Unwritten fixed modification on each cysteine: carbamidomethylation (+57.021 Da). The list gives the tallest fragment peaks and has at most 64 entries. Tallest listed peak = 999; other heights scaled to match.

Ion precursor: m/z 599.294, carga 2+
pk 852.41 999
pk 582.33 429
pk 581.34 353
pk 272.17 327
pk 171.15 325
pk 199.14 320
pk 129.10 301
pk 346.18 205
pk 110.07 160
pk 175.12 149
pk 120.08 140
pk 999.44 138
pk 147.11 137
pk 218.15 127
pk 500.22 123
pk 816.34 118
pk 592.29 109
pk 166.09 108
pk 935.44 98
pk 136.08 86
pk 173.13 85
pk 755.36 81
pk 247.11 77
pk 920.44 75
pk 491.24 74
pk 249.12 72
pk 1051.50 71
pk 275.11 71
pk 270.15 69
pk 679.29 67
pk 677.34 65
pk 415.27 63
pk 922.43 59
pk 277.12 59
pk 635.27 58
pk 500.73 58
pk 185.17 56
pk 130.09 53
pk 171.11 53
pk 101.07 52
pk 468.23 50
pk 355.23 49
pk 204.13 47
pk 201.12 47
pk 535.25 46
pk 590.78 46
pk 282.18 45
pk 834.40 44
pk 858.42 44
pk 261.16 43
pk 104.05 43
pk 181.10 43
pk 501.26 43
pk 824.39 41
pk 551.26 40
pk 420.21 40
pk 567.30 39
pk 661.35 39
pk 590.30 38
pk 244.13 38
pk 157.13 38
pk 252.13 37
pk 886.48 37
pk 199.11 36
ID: VVM[Oxidation]PYTASDAK
Reliability: 99%
Could also be: nothing close
Mods: oxidation on M3
Formula: C52H84N12O18S
Bonds covered: 8 of 10
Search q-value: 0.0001
Neutral mass: 1196.573 Da
Order taken from the database: S8-D9
Identified fragments:
pk 852.41 999 [y8]
pk 582.33 429 [?]
pk 581.34 353 [?]
pk 272.17 327 [?]
pk 171.15 325 [a2]
pk 199.14 320 [b2]
pk 129.10 301 [y1-H2O]
pk 346.18 205 [b3]
pk 110.07 160 [?]
pk 175.12 149 [?]
pk 120.08 140 [?]
pk 999.44 138 [y9]
pk 147.11 137 [y1]
pk 218.15 127 [y2]
pk 500.22 123 [y9²⁺]
pk 816.34 118 [?]
pk 592.29 109 [y6]
pk 166.09 108 [?]
pk 935.44 98 [?]
pk 136.08 86 [immonium Y]
pk 173.13 85 [?]
pk 755.36 81 [y7]
pk 247.11 77 [int VM[Oxidation]]
pk 920.44 75 [?]
pk 491.24 74 [y5]
pk 249.12 72 [?]
pk 1051.50 71 [?]
pk 275.11 71 [?]
pk 270.15 69 [?]
pk 679.29 67 [?]
pk 677.34 65 [?]
pk 415.27 63 [?]
pk 922.43 59 [?]
pk 277.12 59 [?]
pk 635.27 58 [int PYTASD]
pk 500.73 58 [?]
pk 185.17 56 [?]
pk 130.09 53 [y1-NH3]
pk 171.11 53 [?]
pk 101.07 52 [?]
pk 468.23 50 [y9-CH4SO²⁺]
pk 355.23 49 [?]
pk 204.13 47 [?]
pk 201.12 47 [y2-NH3]
pk 535.25 46 [?]
pk 590.78 46 [precursor-NH3²⁺]
pk 282.18 45 [b3-CH4SO]
pk 834.40 44 [y8-H2O]
pk 858.42 44 [?]
pk 261.16 43 [?]
pk 104.05 43 [immonium M]
pk 181.10 43 [?]
pk 501.26 43 [?]
pk 824.39 41 [?]
pk 551.26 40 [?]
pk 420.21 40 [y4]
pk 567.30 39 [precursor-CH4SO²⁺]
pk 661.35 39 [?]
pk 590.30 38 [?]
pk 244.13 38 [?]
pk 157.13 38 [?]
pk 252.13 37 [?]
pk 886.48 37 [?]
pk 199.11 36 [?]

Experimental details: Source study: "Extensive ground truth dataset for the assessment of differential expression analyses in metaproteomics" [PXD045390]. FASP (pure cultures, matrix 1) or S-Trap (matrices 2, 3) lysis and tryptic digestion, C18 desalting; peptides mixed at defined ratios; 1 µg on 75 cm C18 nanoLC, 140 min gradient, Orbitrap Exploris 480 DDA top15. Protease for the digest: trypsin. Peptides were fragmented with HCD and the spectra were recorded on Orbitrap Exploris 480.